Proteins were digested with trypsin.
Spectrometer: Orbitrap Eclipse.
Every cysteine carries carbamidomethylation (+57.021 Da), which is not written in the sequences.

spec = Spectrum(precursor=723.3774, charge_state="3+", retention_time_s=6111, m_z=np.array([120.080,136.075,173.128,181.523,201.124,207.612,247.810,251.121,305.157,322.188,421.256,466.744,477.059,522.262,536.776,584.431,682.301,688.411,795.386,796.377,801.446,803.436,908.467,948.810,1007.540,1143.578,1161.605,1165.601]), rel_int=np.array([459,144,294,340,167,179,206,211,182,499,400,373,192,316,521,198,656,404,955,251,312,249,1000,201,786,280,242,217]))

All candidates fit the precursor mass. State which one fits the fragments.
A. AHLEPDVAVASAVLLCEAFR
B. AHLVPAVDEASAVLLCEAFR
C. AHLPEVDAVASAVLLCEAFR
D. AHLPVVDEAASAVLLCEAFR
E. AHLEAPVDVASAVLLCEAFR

The answer is B, AHLVPAVDEASAVLLCEAFR.

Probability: 98%
Ions assigned:
908.467 → y7
795.386 → y6
1007.540 → y8
682.301 → y5
536.776 → b11-H2O++
322.188 → b3
120.080 → imm. F
688.411 → b7
421.256 → b4
466.744 → b9++
522.262 → y4
1143.578 → b12-H2O
803.436 → b8
1161.605 → b12
1165.601 → y10
305.157 → y2-NH3